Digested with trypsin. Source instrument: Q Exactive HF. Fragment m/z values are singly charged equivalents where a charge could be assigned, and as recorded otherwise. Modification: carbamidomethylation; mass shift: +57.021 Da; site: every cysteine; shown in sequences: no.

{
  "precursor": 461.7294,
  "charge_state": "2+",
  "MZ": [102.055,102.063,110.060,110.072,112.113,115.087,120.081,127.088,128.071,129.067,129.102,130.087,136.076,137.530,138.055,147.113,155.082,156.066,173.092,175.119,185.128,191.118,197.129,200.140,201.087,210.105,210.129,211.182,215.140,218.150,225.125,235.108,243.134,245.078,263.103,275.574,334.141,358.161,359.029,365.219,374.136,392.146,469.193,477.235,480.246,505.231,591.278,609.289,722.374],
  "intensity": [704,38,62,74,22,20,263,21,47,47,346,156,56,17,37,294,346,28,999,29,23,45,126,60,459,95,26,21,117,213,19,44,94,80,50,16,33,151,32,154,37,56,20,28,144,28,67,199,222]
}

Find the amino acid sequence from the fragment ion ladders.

Precursor record: m/z 461.7294 | charge 2+ | neutral mass 921.444 Da.

y series, read from the C-terminus, starting from water plus a proton (19.018):
y1 147.113: +128.095 = K
y2 218.150: +71.037 = A
y3 365.219: +147.069 = F
y4 480.246: +115.027 = D
y5 609.289: +129.043 = E
y6 722.374: +113.085 = L/I
The whole peptide (MH+) lies 200.08 above the last y ion, matching a gap that may be A + E (this step gives no order)

Result: (200.08 Da)LEDFAK, incomplete where a mass is shown. L = Leu or Ile.

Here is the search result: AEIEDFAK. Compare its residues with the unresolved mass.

200.08 = AE (calculated 200.080)
Its calculated mass is 921.444 Da, and the precursor gives 921.444.

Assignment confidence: 0.99
Peak labels: [(147.113, "y_1 +K"), (218.150, "y_2 +A"), (365.219, "y_3 +F"), (480.246, "y_4 +D"), (609.289, "y_5 +E"), (722.374, "y_6 +I"), (201.087, "b_2 +AE"), (129.102, "y_1-H2O"), (130.087, "y_1-NH3"), (200.140, "y_2-H2O"), (591.278, "y_5-H2O"), (173.092, "a_2"), (215.140, "int EI-CO"), (225.125, "int EI-H2O"), (235.108, "int DF-CO"), (243.134, "int EI"), (245.078, "int ED"), (263.103, "int DF"), (334.141, "int DFA"), (358.161, "int IED"), (374.136, "int EDF-H2O"), (392.146, "int EDF"), (505.231, "int IEDF"), (102.055, "imm E"), (120.081, "imm F")]